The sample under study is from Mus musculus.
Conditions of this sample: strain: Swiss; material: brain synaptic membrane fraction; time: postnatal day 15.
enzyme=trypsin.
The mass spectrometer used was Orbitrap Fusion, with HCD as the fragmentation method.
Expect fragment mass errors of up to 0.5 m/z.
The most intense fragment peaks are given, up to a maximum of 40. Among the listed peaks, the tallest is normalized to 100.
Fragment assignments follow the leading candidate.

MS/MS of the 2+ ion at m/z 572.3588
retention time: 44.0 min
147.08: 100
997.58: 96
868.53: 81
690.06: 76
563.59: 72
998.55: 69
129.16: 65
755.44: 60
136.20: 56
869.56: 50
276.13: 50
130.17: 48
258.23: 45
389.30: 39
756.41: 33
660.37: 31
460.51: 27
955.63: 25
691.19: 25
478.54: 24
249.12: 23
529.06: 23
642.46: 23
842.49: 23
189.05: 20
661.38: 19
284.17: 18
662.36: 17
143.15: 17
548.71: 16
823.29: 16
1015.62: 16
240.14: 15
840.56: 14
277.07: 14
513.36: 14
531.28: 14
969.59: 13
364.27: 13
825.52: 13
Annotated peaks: 129.16 [y1-H2O]; 147.08 [y1]; 189.05 [b2]; 276.13 [y2]; 284.17 [b3-H2O]; 389.30 [y3]; 478.54 [y8++]; 529.06 [y9++]; 563.59 [p-H2O++]; 642.46 [b6]; 755.44 [b7]; 756.41 [b7 M+1]; 825.52 [y7-NH3]; 840.56 [a8]; 842.49 [y7]; 868.53 [b8]; 869.56 [b8 M+1]; 955.63 [y8]; 969.59 [a9]; 997.58 [b9]; 998.55 [b9 M+1]
Proposed peptide: STLARLILEK
Estimated confidence: 0.99
Explained intensity: 64%
Protein match: 2',3'-cyclic-nucleotide 3'-phosphodiesterase (Cnp, P16330)
Precursor neutral mass: 1142.703 Da
Residues the ladder does not order: A4-L6